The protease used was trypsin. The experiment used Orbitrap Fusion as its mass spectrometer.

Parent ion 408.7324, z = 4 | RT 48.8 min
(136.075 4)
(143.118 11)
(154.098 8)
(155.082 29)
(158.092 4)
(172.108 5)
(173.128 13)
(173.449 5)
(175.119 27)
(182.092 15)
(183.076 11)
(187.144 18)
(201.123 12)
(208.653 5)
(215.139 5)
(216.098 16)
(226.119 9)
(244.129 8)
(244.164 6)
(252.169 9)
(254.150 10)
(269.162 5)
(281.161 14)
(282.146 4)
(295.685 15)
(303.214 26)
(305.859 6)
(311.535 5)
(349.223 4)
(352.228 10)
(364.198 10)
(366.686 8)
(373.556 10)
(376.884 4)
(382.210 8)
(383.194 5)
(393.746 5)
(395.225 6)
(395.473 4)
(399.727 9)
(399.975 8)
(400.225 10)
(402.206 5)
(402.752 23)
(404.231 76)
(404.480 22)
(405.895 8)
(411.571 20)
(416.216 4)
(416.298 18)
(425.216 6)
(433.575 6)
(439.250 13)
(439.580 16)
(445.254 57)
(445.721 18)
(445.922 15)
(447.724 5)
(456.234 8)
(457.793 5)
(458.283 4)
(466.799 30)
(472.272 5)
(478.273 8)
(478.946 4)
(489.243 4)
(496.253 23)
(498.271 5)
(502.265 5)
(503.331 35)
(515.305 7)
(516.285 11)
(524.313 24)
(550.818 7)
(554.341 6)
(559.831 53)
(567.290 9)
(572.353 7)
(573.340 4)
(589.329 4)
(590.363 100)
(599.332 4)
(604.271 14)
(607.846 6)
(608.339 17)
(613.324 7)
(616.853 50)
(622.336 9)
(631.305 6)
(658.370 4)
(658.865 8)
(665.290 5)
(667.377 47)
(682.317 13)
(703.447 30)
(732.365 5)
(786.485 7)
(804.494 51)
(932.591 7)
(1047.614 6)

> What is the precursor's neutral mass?
M = (m/z − 1.00728) × 4 = 1630.900 Da.

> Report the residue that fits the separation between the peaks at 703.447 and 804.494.
A gap of 101.047 fits threonine (T), residue mass 101.048.

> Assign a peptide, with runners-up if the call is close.
- QAVTNADKTISSIKR (very high, 99%)

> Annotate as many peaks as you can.
y1-17 158.092; a2 172.108; int. VT-28 173.128; y1 175.119; b2-18 182.092; b2-17 183.076; int. TI-28 187.144; int. VT 201.123; y3^2 208.653; int. TI 215.139; int. TN 216.098; int. DK 244.129; y4^2 252.169; b3-18 281.161; b3-17 282.146; y5^2 295.685; y2 303.214; y8^3 311.535; y6^2 352.228; y10^3 373.556; b4-18 382.210; b4-17 383.194; y7-18^2 393.746; y7^2 402.752; prec-18^4 404.231; prec-17^4 404.480; y11^3 411.571; int. ADKT 416.216; y3 416.298; y12^3 445.254; b9-18^2 456.234; y8-18^2 457.793; y8-17^2 458.283; y8^2 466.799; y13^3 478.273; b5-18 496.253; y4 503.331; y9-18^2 515.305; y9^2 524.313; y10^2 559.831; b6-18 567.290; y5-18 572.353; y5-17 573.340; y5 590.363; y11-18^2 607.846; y11-17^2 608.339; y11^2 616.853; y12-18^2 658.370; y12-17^2 658.865; y12^2 667.377; b7-18 682.317; y6 703.447; y7-18 786.485; y7 804.494; y8 932.591; y9 1047.614

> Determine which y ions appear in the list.
y1, y2, y3, y4, y5, y6, y7, y8, y9, y10, y11, y12 and y13.